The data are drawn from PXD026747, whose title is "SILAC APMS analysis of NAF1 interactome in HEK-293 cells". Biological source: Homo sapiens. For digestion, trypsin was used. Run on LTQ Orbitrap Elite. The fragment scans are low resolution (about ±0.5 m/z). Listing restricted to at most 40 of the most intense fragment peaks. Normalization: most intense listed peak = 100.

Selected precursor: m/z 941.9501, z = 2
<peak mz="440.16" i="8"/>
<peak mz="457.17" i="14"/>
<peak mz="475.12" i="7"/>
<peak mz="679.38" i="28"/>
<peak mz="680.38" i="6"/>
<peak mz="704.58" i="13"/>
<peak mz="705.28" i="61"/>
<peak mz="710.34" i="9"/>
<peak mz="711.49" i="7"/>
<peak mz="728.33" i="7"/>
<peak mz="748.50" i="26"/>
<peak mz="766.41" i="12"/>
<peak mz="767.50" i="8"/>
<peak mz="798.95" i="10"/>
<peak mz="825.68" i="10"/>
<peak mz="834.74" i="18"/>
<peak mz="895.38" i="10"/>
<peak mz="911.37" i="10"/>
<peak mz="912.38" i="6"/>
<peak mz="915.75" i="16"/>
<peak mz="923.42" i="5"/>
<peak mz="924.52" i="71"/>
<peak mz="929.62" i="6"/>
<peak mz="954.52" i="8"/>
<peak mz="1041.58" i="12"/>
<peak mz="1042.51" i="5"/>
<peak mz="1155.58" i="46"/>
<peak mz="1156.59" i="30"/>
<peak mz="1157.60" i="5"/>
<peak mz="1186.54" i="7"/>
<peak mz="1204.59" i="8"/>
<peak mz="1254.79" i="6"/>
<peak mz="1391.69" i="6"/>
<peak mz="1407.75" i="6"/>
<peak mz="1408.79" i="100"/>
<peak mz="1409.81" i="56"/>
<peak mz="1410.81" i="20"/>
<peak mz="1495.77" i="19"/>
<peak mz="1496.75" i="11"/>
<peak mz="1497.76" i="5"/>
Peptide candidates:
#1 TNATSPGVNSSTSPQSTDK[+4.0251] - 0.99
Precursor mass error: +0.1 ppm | Matched intensity: 75% | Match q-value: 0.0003 | From protein: SLIT-ROBO Rho GTPase-activating protein 2 (SRGAP2, O75044) | Protein positions: 1049-1067 | Species: Homo sapiens | Measured neutral mass: 1881.886 Da | Order not shown by the fragments: T1-N2, P6-G7, S11-T12, P14-K19
Assigned peaks: [(457.17, "b5-H2O"), (475.12, "b5"), (679.38, "y6"), (680.38, "y6 iso1"), (705.28, "y14²⁺"), (710.34, "b8-H2O"), (728.33, "b8"), (748.50, "y15²⁺ or y7-H2O"), (766.41, "y7"), (798.95, "y16²⁺"), (825.68, "y17-H2O²⁺"), (834.74, "y17²⁺"), (911.37, "b10-H2O"), (929.62, "b10"), (954.52, "y9"), (1041.58, "y10"), (1042.51, "y10 iso1"), (1155.58, "y11"), (1156.59, "y11 iso1"), (1186.54, "b13-H2O"), (1204.59, "b13"), (1254.79, "y12"), (1391.69, "y14-NH3"), (1408.79, "y14"), (1409.81, "y14 iso1"), (1495.77, "y15"), (1496.75, "y15 iso1")]